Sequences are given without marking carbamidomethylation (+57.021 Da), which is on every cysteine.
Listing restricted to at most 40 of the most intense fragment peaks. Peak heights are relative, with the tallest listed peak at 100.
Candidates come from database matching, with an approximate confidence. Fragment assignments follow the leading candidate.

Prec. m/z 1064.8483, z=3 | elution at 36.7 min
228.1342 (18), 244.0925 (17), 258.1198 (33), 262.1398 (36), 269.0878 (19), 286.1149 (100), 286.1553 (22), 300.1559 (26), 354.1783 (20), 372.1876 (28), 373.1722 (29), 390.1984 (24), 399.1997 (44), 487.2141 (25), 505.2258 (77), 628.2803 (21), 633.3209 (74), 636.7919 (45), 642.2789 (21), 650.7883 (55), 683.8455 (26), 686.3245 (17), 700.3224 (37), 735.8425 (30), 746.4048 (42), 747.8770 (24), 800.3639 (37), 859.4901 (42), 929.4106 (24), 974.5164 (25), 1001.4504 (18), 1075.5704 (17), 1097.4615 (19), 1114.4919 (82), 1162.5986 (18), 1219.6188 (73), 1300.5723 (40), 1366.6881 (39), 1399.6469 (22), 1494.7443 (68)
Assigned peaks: {"y2 +DK": 262.1398, "y3 +Q": 390.1984, "y4 +D": 505.2258, "y5 +K": 633.3209, "y6 +L": 746.4048, "y7 +L": 859.4901, "y8 +D": 974.5164, "y9 +T": 1075.5704, "y10 +S": 1162.5986, "y11 +G": 1219.6188, "y12 +F": 1366.6881, "y12^2": 683.8455, "y14 +GA": 1494.7443, "y14^2": 747.8770, "b3 +NGN": 286.1149, "b4 +I": 399.1997, "b7 +YTH": 800.3639, "b8 +E": 929.4106, "b10 +GQ": 1114.4919, "b11 +W": 1300.5723, "b11^2": 650.7883, "b12 +V": 1399.6469, "b12^2": 700.3224, "b13^2 +A": 735.8425, "y3-18": 372.1876, "y3-17": 373.1722, "y4-18": 487.2141, "b3-17": 269.0878, "b10-17": 1097.4615, "b11-17^2": 642.2789, "a3": 258.1198, "int. NI": 228.1342, "int. DQ": 244.0925, "int. WV": 286.1553, "int. VAE": 300.1559}
Ranked matches:
- NGNIYTHEGQWVAEVGAFGSTDLLKDQDK, 99%
Molecular formula: C140H210N38O48 | Calculated monoisotopic mass: 3191.5160 Da | Error: +2.2 ppm | Order taken from the database: N1-N3, Y5-H7, G9-Q10, E14-V15, G16-A17, D28-K29

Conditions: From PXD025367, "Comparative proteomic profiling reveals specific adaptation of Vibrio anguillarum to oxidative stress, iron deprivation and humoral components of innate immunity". organism=Vibrio anguillarum. Cultures in LB with 2% salt (LBs20) at 25°C harvested at several OD600 values or grown in M9va with salmon serum; pellet and secretome separated, bead homogenization, TCA precipitation, trypsin digestion, nanoLC-MS/MS on Ultimate 3000 with Q Exactive. Protein digestion was performed with trypsin. Run on Q Exactive, fragmented with HCD.